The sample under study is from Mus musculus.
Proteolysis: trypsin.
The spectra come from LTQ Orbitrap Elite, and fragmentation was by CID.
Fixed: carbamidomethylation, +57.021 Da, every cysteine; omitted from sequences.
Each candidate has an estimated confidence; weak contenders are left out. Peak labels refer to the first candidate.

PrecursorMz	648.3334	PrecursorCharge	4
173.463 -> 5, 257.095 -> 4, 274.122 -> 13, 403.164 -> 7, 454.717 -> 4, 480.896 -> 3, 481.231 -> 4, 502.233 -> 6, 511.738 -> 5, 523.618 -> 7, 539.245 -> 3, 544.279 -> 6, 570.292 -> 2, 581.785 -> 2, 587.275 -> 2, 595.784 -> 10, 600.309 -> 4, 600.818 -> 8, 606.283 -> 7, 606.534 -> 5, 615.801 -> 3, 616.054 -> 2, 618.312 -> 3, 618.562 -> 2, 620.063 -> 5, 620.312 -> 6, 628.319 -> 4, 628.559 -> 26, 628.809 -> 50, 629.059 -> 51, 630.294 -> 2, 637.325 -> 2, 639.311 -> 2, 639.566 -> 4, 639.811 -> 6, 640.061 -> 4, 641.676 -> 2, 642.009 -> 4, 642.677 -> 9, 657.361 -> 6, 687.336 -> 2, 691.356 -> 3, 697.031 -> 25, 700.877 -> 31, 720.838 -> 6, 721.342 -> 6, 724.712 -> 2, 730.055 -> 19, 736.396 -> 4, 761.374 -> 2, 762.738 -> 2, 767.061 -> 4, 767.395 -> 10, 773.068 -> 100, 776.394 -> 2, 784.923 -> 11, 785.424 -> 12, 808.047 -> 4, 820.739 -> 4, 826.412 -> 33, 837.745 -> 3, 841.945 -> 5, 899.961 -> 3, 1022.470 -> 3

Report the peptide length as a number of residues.
Length: 22 residues.

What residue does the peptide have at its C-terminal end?
The residue is arginine (R).

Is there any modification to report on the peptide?
None to report.

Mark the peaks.
544.279 -> y9++, 600.818 -> y10++ +L, 657.361 -> y11++ +L, 700.877 -> y12++ +S, 736.396 -> y13++ +A, 784.923 -> y14++ +P, 523.618 -> y14+++, 841.945 -> y15++ +N, 642.677 -> y17+++ +SR, 697.031 -> y18+++ +Y, 730.055 -> y19+++ +V, 773.068 -> y20+++ +E, 826.412 -> y21+++ +C, 620.063 -> y21++++, 274.122 -> b2 +IC, 403.164 -> b3 +E, 502.233 -> b4 +V, 454.717 -> b7++ +YSR, 1022.470 -> b8 +N, 511.738 -> b8++, 595.784 -> b10++ +PA, 587.275 -> b10-NH3++, 630.294 -> b11-H2O++, 687.336 -> b12-NH3++, 620.312 -> y21++++ iso1, 785.424 -> y14++ iso1

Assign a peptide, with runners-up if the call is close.
ICEVYSRNPASLLEEQIEGARR
ID confidence: firm